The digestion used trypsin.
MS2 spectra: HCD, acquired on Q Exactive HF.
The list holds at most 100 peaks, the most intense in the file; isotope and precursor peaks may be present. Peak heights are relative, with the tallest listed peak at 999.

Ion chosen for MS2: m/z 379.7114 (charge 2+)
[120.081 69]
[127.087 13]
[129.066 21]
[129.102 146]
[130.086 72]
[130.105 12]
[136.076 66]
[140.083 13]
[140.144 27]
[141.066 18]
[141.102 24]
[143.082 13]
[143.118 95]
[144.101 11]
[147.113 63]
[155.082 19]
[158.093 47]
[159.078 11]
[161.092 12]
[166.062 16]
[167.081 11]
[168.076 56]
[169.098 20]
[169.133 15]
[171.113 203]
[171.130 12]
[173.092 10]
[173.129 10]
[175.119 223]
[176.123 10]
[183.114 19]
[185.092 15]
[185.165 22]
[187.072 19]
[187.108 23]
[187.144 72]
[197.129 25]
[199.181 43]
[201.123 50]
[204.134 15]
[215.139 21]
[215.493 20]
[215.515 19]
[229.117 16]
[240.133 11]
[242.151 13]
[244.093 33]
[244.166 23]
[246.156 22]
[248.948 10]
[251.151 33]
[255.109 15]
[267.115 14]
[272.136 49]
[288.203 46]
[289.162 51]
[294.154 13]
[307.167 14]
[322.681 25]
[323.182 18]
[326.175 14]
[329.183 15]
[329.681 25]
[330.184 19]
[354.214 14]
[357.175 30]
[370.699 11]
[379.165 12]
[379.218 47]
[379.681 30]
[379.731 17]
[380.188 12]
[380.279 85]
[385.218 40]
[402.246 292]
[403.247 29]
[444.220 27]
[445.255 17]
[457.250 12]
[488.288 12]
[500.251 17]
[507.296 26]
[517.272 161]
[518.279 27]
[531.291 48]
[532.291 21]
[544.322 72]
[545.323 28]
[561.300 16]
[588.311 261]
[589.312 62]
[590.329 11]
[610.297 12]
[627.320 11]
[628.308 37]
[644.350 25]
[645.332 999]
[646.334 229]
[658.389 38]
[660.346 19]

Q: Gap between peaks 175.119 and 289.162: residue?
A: Gap of 114.043 observed, consistent with residue mass 114.043 for asparagine (N).

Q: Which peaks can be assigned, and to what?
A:
GA internal	129.066
a2	143.118
y1-NH3	158.093
AD-CO internal	159.078
b2	171.113
y1	175.119
y1 isotope	176.123
AD internal	187.072
DL-CO internal	201.123
DL internal	229.117
b3	242.151
GAD internal	244.093
y2-NH3	272.136
y2	289.162
a4	329.183
b4	357.175
y3-NH3	385.218
y3	402.246
y3 isotope	403.247
y4-NH3	500.251
y4	517.272
y4 isotope	518.279
y5	588.311
y5 isotope	589.312
y6-H2O	627.320
y6-NH3	628.308
y6	645.332
y6 isotope	646.334

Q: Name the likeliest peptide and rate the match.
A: LGADLNR
Conf.: 0.99

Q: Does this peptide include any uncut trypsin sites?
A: Zero missed sites.